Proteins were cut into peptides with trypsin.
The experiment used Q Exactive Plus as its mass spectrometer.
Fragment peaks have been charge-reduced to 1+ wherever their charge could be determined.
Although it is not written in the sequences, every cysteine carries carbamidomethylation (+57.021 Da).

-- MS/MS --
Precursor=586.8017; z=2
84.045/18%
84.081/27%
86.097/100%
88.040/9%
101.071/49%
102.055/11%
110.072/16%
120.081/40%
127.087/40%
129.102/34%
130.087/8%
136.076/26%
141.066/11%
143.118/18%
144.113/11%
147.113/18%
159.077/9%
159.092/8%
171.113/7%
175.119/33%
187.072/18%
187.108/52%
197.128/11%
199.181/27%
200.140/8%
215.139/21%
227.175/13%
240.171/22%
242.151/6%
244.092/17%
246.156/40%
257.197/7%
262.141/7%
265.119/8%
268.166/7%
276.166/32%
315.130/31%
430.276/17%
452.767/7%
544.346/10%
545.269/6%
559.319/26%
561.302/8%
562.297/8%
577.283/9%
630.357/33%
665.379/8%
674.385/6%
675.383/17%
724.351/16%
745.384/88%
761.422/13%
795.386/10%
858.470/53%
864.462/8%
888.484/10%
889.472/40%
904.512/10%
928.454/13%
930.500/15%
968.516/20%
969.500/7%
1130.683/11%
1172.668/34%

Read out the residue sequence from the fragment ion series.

The precursor at m/z 586.8017 with charge 2+ has a neutral mass of 1171.589 Da.

y series, C-terminal residue first, counted from water plus a proton (19.018):
y1 175.119: +156.101 = R
y2 246.156: +71.037 = A
y4 430.276: +184.120 = possibly A + L/I (order not shown)
y5 559.319: +129.043 = E
y6 630.357: +71.038 = A
y7 745.384: +115.027 = D
y8 858.470: +113.086 = L/I
Delta (MH+ - last y): 314.13 = possibly Q + W (order not shown)

Take a proton (1.007) as the start and read the b series from the N-terminus:
b(n) 187.072: +186.065 = possibly W, or A + D, or E + G (order not shown)
b(n) 315.130: +128.058 = Q

The steps fix <186.065>QLDAE<184.120>AR, where a mass stands for residues that they leave open. Mass does not tell L from I, so L stands for either.

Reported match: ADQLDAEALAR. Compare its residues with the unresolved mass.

AD accounts for the 186.065 gap (calc. 186.064).
AL accounts for the 184.120 gap (calc. 184.121).
The whole peptide comes to 1171.583 Da, against 1171.589 measured.

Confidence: 99%
Assigned peaks: y1 (175.119) | y2 (246.156) | y4 (430.276) | y5 (559.319) | y6 (630.357) | y7 (745.384) | y8 (858.470) | b2 (187.072) | b3 (315.130) | y9-H2O (968.516) | y9-NH3 (969.500) | a2 (159.077) | imm. E-H2O (84.045) | imm. L/I (86.097) | imm. D (88.040) | imm. Q (101.071) | imm. E (102.055)